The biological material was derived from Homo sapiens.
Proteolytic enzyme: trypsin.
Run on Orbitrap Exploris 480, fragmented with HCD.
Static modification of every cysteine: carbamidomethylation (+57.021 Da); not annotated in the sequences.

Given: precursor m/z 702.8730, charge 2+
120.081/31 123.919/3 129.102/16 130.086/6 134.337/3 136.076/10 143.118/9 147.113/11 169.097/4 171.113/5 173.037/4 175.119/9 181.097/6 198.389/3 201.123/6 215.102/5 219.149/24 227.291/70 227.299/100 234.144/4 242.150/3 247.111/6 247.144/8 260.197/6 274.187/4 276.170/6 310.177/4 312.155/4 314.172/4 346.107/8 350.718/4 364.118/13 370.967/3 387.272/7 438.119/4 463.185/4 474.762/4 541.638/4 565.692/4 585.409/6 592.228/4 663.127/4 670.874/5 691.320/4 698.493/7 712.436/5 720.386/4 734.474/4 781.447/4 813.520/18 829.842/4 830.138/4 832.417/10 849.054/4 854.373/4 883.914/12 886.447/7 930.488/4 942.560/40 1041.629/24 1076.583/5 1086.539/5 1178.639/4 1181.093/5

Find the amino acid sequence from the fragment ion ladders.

Since the precursor at m/z 702.8730 has charge 2+, its neutral mass is 1403.731 Da.

y ladder (C-terminus first), start = water + proton (19.018):
y1 175.119: +156.101 = R
y2 274.187: +99.068 = V
y3 387.272: +113.085 = L/I
y5 585.409: +198.137 = possibly V + V
y6 698.493: +113.084 = L/I
y7 813.520: +115.027 = D
y8 942.560: +129.040 = E
y9 1041.629: +99.069 = V
MH+ - last y ion: 363.11 = residues not identified by this step

From the N-terminus, the b series, with one proton (1.007) as its origin:
b? 364.118: +363.111 = residues not identified by this step
b? 463.185: +99.067 = V
b? 592.228: +129.043 = E

Partial sequence: {363.111}VEDL{198.137}LVR. Each L may be isoleucine.

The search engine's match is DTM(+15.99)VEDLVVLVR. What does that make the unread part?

The gap of 363.111 is DTM(+15.99), calculated 363.110.
The gap of 198.137 is VV, calculated 198.137.
Total: 1403.733 Da calculated, 1403.731 Da from the precursor.

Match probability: 99%
Annotated peaks: 175.119 = y1 | 274.187 = y2 | 346.107 = b3-H2O | 364.118 = b3 | 387.272 = y3 | 463.185 = b4 | 585.409 = y5 | 592.228 = b5 | 670.874 = prec-CH4SO^2+ | 698.493 = y6 | 813.520 = y7 | 942.560 = y8 | 1041.629 = y9